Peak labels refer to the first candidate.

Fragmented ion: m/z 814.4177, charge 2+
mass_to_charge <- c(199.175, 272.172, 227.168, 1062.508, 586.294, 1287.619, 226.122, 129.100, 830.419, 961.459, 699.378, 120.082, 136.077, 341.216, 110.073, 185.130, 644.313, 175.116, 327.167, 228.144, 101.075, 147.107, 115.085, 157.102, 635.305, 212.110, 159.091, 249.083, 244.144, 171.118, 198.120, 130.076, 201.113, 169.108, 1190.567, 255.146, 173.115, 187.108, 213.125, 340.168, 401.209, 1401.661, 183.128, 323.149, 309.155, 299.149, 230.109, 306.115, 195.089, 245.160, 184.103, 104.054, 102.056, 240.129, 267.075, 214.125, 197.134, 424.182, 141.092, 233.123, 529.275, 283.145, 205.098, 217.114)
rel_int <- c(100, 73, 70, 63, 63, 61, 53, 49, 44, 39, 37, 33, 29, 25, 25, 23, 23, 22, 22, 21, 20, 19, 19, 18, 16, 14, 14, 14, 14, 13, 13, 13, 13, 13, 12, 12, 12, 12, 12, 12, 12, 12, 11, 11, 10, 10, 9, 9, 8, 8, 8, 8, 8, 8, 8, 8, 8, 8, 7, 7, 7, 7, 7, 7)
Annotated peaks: 272.172 y2, 529.275 y4, 586.294 y5, 699.378 y6, 830.419 y7, 961.459 y8, 1062.508 y9, 1190.567 y10, 1287.619 y11, 644.313 y11++, 1401.661 y12, 341.216 b3, 255.146 y2-NH3, 635.305 y11-H2O++, 309.155 internal-PQT-H2O, 327.167 internal-PQT, 102.056 imm(E), 104.054 imm(M)
Top hit: LINPQTMMLGQEPR
Confidence: secure, 99%
Mods: none | Chemical formula: C69H118N20O21S2 | Calculated mass: 1626.8222 Da | Explained intensity: 39% | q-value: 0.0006 | Measured neutral mass: 1626.821 Da | Residues whose order the peaks leave open: Q11-E12, P13-R14

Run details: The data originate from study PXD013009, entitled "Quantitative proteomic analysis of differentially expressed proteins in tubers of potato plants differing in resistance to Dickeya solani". The biological source of the sample is Solanum tuberosum. Sample conditions: material: tuber tissue. Proteins were digested with trypsin. Analysis was carried out on Q Exactive.